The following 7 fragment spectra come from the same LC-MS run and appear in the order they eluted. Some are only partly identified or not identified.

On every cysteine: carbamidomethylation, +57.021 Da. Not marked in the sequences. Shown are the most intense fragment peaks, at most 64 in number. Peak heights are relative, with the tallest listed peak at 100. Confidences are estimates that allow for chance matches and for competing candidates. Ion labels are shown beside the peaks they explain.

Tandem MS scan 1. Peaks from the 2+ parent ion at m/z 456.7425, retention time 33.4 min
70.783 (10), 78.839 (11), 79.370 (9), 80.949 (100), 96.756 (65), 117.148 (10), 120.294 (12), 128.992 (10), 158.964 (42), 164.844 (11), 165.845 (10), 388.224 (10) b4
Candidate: TGTKTYNK, 0.60

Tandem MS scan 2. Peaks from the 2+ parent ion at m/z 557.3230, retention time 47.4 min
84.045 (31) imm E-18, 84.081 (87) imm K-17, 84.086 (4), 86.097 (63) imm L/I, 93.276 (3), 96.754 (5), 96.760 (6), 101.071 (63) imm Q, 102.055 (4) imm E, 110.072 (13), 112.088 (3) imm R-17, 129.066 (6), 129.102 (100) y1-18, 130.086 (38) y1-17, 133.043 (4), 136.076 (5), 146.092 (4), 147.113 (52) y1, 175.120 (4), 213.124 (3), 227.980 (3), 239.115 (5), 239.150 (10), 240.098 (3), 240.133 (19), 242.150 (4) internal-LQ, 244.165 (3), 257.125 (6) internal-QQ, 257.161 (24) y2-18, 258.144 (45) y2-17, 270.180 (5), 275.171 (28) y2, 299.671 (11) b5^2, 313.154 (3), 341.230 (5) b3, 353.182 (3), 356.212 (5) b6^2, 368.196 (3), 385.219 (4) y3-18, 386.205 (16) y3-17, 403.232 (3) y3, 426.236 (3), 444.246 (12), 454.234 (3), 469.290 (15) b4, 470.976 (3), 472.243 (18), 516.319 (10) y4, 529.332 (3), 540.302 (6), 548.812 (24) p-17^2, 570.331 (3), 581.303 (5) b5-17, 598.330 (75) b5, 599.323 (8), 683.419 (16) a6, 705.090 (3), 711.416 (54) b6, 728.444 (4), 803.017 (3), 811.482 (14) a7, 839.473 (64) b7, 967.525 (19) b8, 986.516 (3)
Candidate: RALQELQQK, 0.99
Mods: none; Mass error: +1.1 ppm; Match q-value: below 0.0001

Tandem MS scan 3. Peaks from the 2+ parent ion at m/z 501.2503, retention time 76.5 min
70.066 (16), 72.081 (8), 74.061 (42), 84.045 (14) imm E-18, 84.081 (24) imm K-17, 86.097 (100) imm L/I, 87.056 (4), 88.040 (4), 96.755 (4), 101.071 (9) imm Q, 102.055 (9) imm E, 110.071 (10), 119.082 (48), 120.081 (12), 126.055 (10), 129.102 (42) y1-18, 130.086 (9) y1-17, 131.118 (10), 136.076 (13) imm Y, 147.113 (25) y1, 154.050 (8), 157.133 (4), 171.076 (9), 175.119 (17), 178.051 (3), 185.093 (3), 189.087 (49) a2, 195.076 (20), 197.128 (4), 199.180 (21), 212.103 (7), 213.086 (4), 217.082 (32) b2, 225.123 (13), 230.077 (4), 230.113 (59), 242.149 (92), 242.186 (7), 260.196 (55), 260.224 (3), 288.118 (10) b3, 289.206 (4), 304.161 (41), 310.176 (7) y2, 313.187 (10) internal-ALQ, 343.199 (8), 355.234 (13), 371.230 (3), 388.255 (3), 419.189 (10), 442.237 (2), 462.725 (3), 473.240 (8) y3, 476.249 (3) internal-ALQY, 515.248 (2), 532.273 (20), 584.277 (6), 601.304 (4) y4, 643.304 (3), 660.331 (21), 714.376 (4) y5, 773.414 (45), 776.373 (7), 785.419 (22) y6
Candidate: SEALQYYK, 0.99
Mods: none; Mass error: -0.5 ppm; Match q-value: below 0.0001
Probable co-eluting peptide: TQLQLDER [z=2] - y1 (175.119), b2 (230.113), y2 (304.161), b3 (343.199), y3 (419.189), y4 (532.273), y5 (660.331), y6 (773.414)

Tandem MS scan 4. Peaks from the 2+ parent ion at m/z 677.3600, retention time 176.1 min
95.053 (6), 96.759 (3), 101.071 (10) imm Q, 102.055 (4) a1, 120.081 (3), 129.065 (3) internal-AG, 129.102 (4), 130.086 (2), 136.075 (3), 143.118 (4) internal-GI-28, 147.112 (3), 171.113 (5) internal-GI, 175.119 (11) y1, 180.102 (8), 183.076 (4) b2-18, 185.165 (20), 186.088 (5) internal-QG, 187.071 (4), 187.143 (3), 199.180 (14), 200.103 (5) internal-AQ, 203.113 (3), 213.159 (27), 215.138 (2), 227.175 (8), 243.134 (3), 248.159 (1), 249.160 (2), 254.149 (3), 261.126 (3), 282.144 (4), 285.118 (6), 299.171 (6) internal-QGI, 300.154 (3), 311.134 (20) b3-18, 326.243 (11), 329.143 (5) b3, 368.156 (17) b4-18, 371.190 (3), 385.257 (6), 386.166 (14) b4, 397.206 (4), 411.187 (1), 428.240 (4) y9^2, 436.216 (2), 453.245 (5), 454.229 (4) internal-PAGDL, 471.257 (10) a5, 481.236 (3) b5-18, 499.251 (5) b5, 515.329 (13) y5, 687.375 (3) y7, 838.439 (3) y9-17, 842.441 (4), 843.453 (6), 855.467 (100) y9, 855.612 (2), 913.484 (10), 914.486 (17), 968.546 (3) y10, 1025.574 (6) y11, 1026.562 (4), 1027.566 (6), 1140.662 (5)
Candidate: EAQGIPAGDLGLGR, 0.90
Mods: none; Mass error: +0.5 ppm; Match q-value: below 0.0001
Probable co-eluting peptide: LVLIANNTQPIR [z=2] - b2 (213.159), b3 (326.243), y3 (385.257), y7 (842.441), y8 (913.484), y9 (1026.562)

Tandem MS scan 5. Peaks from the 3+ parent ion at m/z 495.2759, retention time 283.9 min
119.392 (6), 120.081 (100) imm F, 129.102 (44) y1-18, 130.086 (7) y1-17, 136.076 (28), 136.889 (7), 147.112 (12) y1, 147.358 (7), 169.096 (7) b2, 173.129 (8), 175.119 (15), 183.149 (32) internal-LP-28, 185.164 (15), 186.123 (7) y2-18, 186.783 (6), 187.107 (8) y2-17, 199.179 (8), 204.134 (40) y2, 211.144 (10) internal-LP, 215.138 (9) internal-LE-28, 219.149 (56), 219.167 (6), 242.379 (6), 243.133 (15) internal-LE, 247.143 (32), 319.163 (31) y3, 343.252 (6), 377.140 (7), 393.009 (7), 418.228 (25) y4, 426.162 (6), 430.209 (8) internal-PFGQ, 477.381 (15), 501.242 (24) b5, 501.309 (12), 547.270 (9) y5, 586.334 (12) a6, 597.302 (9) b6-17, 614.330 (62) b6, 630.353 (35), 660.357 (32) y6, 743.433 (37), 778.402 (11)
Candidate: APFGQLPILEVDGK, 0.99
Mods: none; Mass error: -1.6 ppm; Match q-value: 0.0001

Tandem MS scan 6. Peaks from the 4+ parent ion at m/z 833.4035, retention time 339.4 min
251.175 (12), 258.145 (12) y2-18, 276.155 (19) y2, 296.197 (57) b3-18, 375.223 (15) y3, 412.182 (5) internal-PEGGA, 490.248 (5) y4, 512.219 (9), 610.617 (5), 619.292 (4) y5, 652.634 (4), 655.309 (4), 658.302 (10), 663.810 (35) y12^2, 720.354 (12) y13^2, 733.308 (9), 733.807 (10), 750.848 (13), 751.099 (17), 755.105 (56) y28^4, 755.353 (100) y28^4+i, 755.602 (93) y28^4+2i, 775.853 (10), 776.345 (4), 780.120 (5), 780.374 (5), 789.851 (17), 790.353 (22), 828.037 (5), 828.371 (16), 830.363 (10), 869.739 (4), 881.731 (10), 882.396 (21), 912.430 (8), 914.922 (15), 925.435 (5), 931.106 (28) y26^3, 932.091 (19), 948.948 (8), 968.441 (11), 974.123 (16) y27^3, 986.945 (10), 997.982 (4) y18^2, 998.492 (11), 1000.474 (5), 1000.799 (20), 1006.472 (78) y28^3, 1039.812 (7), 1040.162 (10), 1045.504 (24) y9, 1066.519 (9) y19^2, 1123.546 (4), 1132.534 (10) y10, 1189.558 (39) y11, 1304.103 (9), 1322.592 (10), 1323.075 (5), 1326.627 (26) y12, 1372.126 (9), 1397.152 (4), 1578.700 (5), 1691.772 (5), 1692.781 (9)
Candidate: ITVPEGGASNCLHVNDNIIHGSPSEIEDVEK, 0.90
Mods: only the fixed ones; Mass error: +0.4 ppm; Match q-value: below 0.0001

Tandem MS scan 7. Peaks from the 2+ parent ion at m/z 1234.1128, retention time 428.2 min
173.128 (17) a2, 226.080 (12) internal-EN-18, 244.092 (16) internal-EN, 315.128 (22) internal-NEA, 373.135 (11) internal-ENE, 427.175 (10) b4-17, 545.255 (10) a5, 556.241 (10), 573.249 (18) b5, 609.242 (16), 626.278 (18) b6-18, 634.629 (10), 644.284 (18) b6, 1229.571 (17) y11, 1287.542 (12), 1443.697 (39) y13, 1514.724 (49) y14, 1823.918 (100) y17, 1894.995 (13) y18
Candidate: SIENEAPVIATINDILSHIDESS, 0.60

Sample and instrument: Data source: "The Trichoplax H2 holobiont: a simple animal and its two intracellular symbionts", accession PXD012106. Sampled organism(s): Trichoplax sp. H2. The peptides come from proteins digested with trypsin. MS instrument: Q Exactive | fragmentation: HCD.